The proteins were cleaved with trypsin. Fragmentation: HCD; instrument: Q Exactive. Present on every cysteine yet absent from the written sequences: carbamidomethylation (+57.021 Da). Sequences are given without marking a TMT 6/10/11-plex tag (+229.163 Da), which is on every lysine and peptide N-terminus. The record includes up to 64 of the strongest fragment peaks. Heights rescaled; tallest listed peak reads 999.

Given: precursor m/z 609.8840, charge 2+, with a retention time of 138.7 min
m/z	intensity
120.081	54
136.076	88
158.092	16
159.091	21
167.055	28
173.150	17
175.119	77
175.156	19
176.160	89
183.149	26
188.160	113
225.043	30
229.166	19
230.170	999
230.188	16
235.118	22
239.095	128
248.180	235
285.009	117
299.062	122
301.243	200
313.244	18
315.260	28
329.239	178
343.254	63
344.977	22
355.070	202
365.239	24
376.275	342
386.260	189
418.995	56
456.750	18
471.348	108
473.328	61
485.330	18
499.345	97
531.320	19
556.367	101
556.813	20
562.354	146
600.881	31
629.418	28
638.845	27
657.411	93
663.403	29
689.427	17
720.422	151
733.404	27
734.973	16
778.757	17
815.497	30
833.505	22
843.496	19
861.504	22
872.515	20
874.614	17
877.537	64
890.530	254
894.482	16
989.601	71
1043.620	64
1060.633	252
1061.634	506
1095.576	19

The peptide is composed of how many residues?
The peptide is 7 residues long.

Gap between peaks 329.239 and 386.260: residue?
Subtraction gives 57.021, which matches the residue mass of glycine (G) (57.021).

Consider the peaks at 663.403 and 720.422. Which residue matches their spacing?
The observed gap, 57.019, agrees with the residue mass of glycine (G), 57.021.

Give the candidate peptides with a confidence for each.
VGLGTWK
Estimated probability: 0.99

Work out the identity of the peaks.
230.170 -> whole tag, 376.275 -> y1, 890.530 -> y6, 301.243 -> a1, 386.260 -> b2, 329.239 -> b1, 720.422 -> y4, 562.354 -> y2, 471.348 -> a3, 556.367 -> b4, 499.345 -> b3, 657.411 -> b5, 600.881 -> p-H2O²⁺, 815.497 -> y5-H2O, 663.403 -> y3, 629.418 -> a5, 833.505 -> y5, 159.091 -> imm(W), 872.515 -> y6-H2O, 843.496 -> b6

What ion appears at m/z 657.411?
The peak at m/z 657.411 belongs to b5, i.e. the first 5 residues (VGLGT), charge 1+.